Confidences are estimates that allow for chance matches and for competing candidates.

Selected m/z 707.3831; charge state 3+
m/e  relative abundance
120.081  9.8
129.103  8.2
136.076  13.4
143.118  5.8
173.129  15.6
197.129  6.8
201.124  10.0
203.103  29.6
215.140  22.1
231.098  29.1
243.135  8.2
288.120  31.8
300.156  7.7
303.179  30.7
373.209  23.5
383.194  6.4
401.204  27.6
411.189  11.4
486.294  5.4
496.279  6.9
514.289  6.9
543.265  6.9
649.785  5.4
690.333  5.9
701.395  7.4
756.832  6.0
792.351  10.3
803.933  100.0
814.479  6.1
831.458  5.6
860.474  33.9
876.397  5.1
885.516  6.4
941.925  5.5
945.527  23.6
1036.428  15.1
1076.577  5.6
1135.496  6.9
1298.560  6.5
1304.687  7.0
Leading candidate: TEGIIPALESSHALAVLDQR (fairly confident)
Modified residues: none; Calculated monoisotopic mass: 2119.1273 Da; Precursor error: +0.1 ppm; Explained intensity: 70%; Measured neutral mass: 2119.127 Da; Order taken from the database: T1-E2, P6-H12, A15-D18, Q19-R20
Annotated peaks:
y2: 303.179
y6: 701.395
y7: 814.479
y8: 885.516
y15(2+): 803.933
y16(2+): 860.474
y18(2+): 945.527
b2: 231.098
b3: 288.120
b4: 401.204
b5: 514.289
b4-H2O: 383.194
b5-H2O: 496.279
a2: 203.103
a4: 373.209
a5: 486.294
LE-CO internal: 215.140
LE internal: 243.135
EGI internal: 300.156

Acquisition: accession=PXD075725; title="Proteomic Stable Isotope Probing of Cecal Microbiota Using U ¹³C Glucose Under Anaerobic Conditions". Sample details: organism: mouse cecal microbiota; treatment: 100% U-13C glucose labelling; medium: deoxygenated M9 medium with 0.3 g/L sodium thioglycolate; setting: anaerobic incubation. The peptides come from proteins digested with trypsin. Instrument used: Orbitrap Fusion Lumos. Fragmentation used: HCD.